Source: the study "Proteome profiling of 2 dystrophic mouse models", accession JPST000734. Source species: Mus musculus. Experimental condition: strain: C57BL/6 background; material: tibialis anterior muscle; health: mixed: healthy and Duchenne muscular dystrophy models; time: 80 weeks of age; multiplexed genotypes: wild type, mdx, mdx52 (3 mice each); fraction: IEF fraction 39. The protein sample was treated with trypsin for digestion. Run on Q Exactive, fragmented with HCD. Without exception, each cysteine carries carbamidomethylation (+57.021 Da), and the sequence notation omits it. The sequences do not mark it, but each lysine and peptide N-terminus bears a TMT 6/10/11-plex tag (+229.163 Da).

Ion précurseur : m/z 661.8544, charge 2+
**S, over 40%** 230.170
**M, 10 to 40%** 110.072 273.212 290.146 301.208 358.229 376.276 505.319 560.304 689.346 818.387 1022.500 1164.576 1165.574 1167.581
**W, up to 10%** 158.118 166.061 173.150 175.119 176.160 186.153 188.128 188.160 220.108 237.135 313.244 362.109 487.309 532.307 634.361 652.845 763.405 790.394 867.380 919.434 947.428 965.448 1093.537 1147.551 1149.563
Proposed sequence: AGW(+15.99)EEEK
Conf.: 90%
Molecular formula: C53[13C]8H93N11[15N]2O19; Theoretical neutral mass: 1321.6920 Da; Precursor error: +1.7 ppm; Matched intensity: 62%; Bonds covered: 6 of 6; Protein match: Nebulin (Neb, A0A571BF58); Position in protein: 1781-1787; Species: Mus musculus
Marked peaks:
  230.170 whole tag
  376.276 y1
  301.208 b1
  273.212 a1
  505.319 y2
  689.346 b4
  358.229 b2
  1022.500 y6
  818.387 b5
  560.304 b3
  634.361 y3
  947.428 b6
  532.307 a3
  763.405 y4
  652.845 parent-H2O++
  790.394 a5
  919.434 a6
  487.309 y2-H2O